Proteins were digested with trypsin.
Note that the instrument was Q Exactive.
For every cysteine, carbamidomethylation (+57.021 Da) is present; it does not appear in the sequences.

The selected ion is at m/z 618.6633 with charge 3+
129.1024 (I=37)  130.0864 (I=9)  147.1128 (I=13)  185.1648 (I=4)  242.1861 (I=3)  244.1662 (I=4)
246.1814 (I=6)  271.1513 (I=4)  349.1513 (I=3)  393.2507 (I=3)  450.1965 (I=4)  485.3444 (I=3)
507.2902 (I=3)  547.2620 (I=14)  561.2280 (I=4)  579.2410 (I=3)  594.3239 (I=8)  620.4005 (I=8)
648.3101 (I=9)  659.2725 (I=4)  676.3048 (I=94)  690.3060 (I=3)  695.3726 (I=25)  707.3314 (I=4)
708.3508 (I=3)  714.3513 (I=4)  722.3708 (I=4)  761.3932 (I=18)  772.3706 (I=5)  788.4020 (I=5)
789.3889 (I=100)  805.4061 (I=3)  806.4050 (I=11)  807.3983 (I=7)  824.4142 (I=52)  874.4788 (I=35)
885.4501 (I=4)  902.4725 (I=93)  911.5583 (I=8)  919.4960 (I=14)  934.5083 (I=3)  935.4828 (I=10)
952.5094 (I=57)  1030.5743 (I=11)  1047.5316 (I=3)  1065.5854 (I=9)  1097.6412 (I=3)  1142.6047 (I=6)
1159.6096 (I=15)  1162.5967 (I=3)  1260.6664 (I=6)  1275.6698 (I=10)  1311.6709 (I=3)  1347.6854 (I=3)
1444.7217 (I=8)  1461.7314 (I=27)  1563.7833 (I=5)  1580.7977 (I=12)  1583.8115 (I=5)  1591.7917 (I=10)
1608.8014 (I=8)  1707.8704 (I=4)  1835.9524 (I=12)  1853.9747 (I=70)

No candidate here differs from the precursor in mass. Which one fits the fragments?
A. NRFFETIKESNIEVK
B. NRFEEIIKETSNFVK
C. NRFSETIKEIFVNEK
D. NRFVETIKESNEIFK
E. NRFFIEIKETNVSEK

B, i.e. NRFEEIIKETSNFVK.

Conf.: 0.99
What each peak is: 789.3889: b6 | 676.3048: b5 | 902.4725: b7 | 1853.9747: parent | 952.5094: y8 | 824.4142: y7 | 129.1024: y1-18 | 874.4788: a7 | 1461.7314: b12 | 695.3726: y6 | 761.3932: a6 | 1159.6096: b9 | 547.2620: b4 | 147.1128: y1 | 1580.7977: a13 | 806.4050: y7-18 | 1030.5743: b8 | 935.4828: y8-17 | 130.0864: y1-17 | 1065.5854: y9 | 648.3101: a5 | 594.3239: y5 | 1608.8014: b13 | 246.1814: y2 | 1260.6664: b10 | 450.1965: TSNF internal | 659.2725: b5-17 | 722.3708: b12-18^2 | 885.4501: b7-17 | 1707.8704: b14 | 271.1513: b2 | 1347.6854: b11 | 393.2507: y3 | 242.1861: IK internal | 507.2902: y4 | 349.1513: SNF internal